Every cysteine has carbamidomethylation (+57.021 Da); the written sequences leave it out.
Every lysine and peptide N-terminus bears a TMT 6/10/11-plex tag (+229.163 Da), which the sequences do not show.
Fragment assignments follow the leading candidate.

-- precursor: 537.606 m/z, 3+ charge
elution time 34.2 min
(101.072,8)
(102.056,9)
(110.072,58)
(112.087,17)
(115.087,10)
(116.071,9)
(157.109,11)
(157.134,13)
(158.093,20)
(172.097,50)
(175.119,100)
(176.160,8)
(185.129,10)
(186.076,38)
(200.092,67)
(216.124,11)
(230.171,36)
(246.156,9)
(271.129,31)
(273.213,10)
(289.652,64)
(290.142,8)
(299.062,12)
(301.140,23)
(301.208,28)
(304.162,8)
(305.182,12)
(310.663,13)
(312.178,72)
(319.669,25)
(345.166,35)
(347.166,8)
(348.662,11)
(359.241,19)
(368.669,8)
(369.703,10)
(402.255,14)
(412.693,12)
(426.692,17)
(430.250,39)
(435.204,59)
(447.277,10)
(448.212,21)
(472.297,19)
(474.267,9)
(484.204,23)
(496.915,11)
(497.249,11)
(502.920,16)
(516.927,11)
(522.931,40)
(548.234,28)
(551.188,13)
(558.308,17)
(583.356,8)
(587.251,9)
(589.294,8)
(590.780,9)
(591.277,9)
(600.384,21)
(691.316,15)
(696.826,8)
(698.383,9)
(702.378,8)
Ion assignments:
101.072 → immonium Q
102.056 → immonium E
112.087 → immonium R-NH3
157.109 → y1-H2O
158.093 → y1-NH3
175.119 → y1
230.171 → whole tag
246.156 → y2
273.213 → a1
301.208 → b1
359.241 → y3
368.669 → y6-NH3 2+
402.255 → a2
430.250 → b2
558.308 → b3
583.356 → y5-NH3
600.384 → y5
Interpretation: AEQQTADQLLAR, carrying a calcium ion in place of two protons (+37.947 Da) at an undetermined site
Posterior probability: 0.90
Species: Mus musculus

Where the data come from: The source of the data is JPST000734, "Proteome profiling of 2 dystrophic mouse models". Sampled organism(s): Mus musculus. The sample: strain: C57BL/6 background; material: tibialis anterior muscle; health: mixed: healthy and Duchenne muscular dystrophy models; time: 80 weeks of age; multiplexed genotypes: wild type, mdx, mdx52 (3 mice each); fraction: IEF fraction 31. Proteolysis: trypsin. The mass spectrometer used was Q Exactive, with HCD as the fragmentation method.